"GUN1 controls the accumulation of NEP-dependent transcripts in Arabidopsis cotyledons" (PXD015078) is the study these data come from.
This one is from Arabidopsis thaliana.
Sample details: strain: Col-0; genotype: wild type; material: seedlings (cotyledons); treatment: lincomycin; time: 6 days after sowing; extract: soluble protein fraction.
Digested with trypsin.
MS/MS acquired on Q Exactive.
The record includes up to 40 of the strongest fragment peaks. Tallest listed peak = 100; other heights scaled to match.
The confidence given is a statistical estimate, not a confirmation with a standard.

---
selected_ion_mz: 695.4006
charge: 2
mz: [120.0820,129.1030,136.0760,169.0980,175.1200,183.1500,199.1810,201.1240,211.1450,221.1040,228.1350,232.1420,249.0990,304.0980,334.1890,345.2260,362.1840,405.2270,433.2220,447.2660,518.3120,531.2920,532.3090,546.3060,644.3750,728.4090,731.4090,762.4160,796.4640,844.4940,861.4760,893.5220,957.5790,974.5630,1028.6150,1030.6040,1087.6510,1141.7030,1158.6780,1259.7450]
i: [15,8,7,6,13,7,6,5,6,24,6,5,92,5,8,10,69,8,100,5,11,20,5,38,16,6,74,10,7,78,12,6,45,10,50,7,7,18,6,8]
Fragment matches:
175.1200	y1
232.1420	y2
345.2260	y3
531.2920	y5
644.3750	y6
731.4090	y7
844.4940	y8
957.5790	y9
1028.6150	y10
1141.7030	y11
249.0990	b2
362.1840	b3
433.2220	b4
546.3060	b5
728.4090	b7-H2O
221.1040	a2
334.1890	a3
405.2270	a4
518.3120	a5
201.1240	int(LS)
Match: (-17.03)-QHLALLSLGEIGR
Estimated confidence: secure, 99%
Other candidates: n/a
Modifications: cyclisation to pyroglutamate on the N-terminus | Chemical formula: C62H104N18O18 | Calculated monoisotopic mass: 1388.7776 Da | Mass error: +6.5 ppm | Intensity explained: 82% | Bonds covered: 10 of 12 | Residues whose order the peaks leave open: Q1-H2, G9-E10